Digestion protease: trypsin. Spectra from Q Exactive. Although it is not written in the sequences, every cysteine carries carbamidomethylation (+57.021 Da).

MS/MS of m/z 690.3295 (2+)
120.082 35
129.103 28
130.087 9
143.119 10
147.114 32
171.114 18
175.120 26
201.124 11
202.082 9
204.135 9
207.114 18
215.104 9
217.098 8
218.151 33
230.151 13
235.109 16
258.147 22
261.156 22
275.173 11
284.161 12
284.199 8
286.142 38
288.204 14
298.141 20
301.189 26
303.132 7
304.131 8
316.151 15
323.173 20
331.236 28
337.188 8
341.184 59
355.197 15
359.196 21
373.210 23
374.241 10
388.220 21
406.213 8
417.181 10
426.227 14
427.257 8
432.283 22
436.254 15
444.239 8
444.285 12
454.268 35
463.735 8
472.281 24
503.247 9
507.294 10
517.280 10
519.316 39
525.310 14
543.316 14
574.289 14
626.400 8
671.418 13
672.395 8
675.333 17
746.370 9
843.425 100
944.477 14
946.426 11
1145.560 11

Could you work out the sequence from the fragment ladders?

At charge 2+, a precursor m/z of 690.3295 gives a neutral mass of 1378.644 Da.

For the y series, read from the C-terminus and start from water plus a proton (19.018):
y1 147.114: +128.096 = K
y2 204.135: +57.021 = G
y3 301.189: +97.054 = P
y4 388.220: +87.031 = S
y5 503.247: +115.027 = D
y6 574.289: +71.042 = A
y7 675.333: +101.044 = T
y8 746.370: +71.037 = A
y9 843.425: +97.055 = P
y10 944.477: +101.052 = T
y12 1145.560: +201.083 = a gap consistent with N + S
From the last y ion up to MH+: 234.09 = a gap consistent with A + Y, or F + S, or H + P

That gives {234.09}{201.083}TPATADSPGK; these steps do not settle the rest.

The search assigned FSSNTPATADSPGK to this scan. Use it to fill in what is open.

FS weighs 234.100, for the gap of 234.09.
SN weighs 201.075, for the gap of 201.083.
Whole peptide: calculated 1378.636 Da, measured 1378.644.

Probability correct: 99%
Fragment assignments: y(1) 147.114, y(2) 204.135, y(3) 301.189, y(4) 388.220, y(5) 503.247, y(6) 574.289, y(7) 675.333, y(8) 746.370, y(9) 843.425, y(10) 944.477, y(12) 1145.560, b(2) 235.109, y(1)-H2O 129.103, y(1)-NH3 130.087, y(3)-NH3 284.161, y(10)-H2O^2 463.735, b(2)-H2O 217.098, b(3)-H2O 304.131, a(2) 207.114, internal SNT 303.132, internal PATA 341.184, imm. F 120.082